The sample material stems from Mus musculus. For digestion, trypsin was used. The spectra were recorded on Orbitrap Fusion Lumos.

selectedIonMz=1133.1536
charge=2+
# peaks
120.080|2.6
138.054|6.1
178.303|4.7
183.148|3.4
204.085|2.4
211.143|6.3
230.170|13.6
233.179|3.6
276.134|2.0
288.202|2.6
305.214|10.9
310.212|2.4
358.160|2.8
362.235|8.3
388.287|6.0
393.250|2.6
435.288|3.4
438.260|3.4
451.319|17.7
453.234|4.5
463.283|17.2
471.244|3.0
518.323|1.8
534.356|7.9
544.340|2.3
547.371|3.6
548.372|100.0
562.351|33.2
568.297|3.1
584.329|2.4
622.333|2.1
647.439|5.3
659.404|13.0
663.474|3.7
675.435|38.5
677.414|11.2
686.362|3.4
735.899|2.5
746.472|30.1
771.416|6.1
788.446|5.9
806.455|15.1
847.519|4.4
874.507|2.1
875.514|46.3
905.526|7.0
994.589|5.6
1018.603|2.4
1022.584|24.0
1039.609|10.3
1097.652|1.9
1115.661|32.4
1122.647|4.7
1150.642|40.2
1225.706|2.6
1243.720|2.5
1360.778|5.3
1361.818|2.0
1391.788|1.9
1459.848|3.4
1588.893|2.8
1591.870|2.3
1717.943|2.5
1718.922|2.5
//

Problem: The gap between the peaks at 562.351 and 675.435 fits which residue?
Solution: With a residue mass of 113.084, leucine or isoleucine (L/I) matches the gap of 113.084.

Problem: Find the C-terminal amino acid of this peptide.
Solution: Residue: lysine (K).

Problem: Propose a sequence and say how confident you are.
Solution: {"[TMTpro]-GTVLAEFQPLVEEPK[TMTpro]": 0.99}

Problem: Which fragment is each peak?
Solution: 451.319: y1, 548.372: y2, 677.414: y3, 806.455: y4, 905.526: y5, 1018.603: y6, 1115.661: y7, 1243.720: y8, 362.235: b1, 463.283: b2, 562.351: b3, 675.435: b4, 746.472: b5, 875.514: b6, 1022.584: b7, 1150.642: b8, 1360.778: b10, 1459.848: b11, 1588.893: b12, 1717.943: b13, 659.404: y3-H2O, 788.446: y4-H2O, 1097.652: y7-H2O, 1225.706: y8-H2O, 544.340: b3-H2O, 435.288: a2, 534.356: a3, 647.439: a4, 847.519: a6, 994.589: a7, 1122.647: a8, 183.148: PL-CO internal, 211.143: PL internal, 276.134: FQ internal, 310.212: PLV internal, 358.160: VEE internal, 471.244: LVEE internal, 568.297: PLVEE internal, 120.080: immonium F, 305.214: tag ion